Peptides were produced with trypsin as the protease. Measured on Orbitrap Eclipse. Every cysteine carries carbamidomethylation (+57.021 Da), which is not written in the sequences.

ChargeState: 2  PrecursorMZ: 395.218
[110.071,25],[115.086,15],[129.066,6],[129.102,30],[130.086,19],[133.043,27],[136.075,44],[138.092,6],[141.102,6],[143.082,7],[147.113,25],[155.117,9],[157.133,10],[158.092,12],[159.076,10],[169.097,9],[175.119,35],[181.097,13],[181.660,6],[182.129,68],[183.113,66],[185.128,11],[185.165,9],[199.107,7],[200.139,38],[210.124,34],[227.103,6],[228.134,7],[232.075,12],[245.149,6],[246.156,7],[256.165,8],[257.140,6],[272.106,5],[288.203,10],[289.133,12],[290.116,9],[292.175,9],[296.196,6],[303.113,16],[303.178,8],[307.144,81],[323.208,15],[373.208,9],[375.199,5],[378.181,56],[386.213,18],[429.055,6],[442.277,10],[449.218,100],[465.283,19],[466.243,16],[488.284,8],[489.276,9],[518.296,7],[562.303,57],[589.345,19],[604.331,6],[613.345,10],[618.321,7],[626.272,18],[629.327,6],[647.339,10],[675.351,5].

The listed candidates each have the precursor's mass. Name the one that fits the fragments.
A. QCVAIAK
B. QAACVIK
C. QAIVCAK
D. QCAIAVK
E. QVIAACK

E fits best.

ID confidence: confident
Peaks accounted for:
int. AA-CO	115.09
y1-H2O	129.10
y1-NH3	130.09
C(cam) immonium	133.04
int. AA	143.08
y1	147.11
int. IA-CO	157.13
int. IA	185.13
a2	200.14
b2-H2O	210.12
b2	228.13
int. AC	232.08
int. IAA	256.17
y2-H2O	289.13
y2-NH3	290.12
int. AAC	303.11
y2	307.14
b3-H2O	323.21
y3	378.18
precursor-H2O 2+	386.21
y4	449.22
b5-H2O	465.28
y5	562.30